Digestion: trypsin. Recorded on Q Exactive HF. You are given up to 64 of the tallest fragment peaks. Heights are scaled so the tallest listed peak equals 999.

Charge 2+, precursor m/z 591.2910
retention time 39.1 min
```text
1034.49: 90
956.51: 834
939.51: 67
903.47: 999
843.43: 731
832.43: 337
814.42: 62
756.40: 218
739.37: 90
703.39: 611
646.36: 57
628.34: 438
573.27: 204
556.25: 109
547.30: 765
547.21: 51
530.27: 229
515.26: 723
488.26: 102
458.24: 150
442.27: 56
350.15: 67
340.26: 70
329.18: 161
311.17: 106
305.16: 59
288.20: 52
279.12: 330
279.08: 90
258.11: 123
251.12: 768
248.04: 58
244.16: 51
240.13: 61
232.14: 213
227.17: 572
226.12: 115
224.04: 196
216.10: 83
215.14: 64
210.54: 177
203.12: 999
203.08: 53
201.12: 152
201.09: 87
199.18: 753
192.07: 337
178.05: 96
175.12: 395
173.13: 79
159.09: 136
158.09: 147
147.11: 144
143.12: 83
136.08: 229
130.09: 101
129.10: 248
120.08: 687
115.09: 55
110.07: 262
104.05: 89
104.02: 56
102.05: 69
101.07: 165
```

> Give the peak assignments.
* 175.12 = y1
* 547.30 = y4
* 646.36 = y5
* 703.39 = y6
* 832.43 = y7
* 903.47 = y8
* 279.12 = b2
* 350.15 = b3
* 158.09 = y1-NH3
* 305.16 = y2-NH3
* 530.27 = y4-NH3
* 814.42 = y7-H2O
* 251.12 = a2
* 258.11 = int AEG
* 101.07 = immonium Q
* 102.05 = immonium E
* 104.05 = immonium M
* 120.08 = immonium F

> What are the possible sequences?
FMAEGVPQFR
Posterior probability: 0.99
Likely co-fragmented peptide: LILSQLGPEGR, charge 2, m/z 591.85; its peaks: b2 227.17, y2 232.14, b3 340.26, y4 458.24, y5 515.26, y6 628.34, y8 843.43, y9 956.51